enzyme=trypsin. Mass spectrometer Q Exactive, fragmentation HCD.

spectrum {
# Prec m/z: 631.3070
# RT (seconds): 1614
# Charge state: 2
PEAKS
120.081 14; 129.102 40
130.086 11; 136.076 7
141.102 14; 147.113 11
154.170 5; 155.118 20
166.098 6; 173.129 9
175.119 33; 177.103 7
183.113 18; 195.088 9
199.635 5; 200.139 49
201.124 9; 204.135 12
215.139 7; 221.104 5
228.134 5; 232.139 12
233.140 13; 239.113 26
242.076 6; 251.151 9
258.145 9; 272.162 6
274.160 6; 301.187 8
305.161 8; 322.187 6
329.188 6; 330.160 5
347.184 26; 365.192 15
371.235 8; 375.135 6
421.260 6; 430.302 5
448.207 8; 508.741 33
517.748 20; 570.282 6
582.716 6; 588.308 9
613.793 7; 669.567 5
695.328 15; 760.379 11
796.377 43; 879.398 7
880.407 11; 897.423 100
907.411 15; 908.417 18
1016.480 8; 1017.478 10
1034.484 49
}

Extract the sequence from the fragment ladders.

Precursor at m/z 631.3070 and 2+, hence neutral mass 1260.599 Da.

For the y series, read from the C-terminus and start from water plus a proton (19.018):
y1 175.119: +156.101 = R
y2 322.187: +147.068 = F
y3 421.260: +99.073 = V
y5 695.328: +274.068 = possibly C(+57.02) + N (order not shown)
y6 796.377: +101.049 = T
y7 897.423: +101.046 = T
y8 1034.484: +137.061 = H
Going from the last y ion to the whole peptide (MH+): 227.12 = possibly A + R, or L/I + N, or Q + V (order not shown)

The b series goes from the N-terminus, and its starting value is a proton (1.007):
b2 228.134: +227.127 = possibly A + R, or L/I + N, or Q + V (order not shown)
b3 365.192: +137.058 = H

From these steps alone: <227.127>HTT<274.068>VFR.

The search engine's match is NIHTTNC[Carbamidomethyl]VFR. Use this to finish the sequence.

The gap of 227.127 is NI, calculated 227.127.
The gap of 274.068 is NC[Carbamidomethyl], calculated 274.074.
Calculated mass 1260.603 Da; observed 1260.599 Da.

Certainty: confident
Matched peaks: immonium F at 120.081, y1 at 175.119, a2 at 200.139, int. HT-H2O at 221.104, b2 at 228.134, int. HT at 239.113, int. IH at 251.151, y2-NH3 at 305.161, y2 at 322.187, b3-H2O at 347.184, b3 at 365.192, y3 at 421.260, y8-H2O^2+ at 508.741, y8^2+ at 517.748, y5 at 695.328, y6 at 796.377, y7-NH3 at 880.407, y7 at 897.423, y8-H2O at 1016.480, y8-H2O isotope at 1017.478, y8 at 1034.484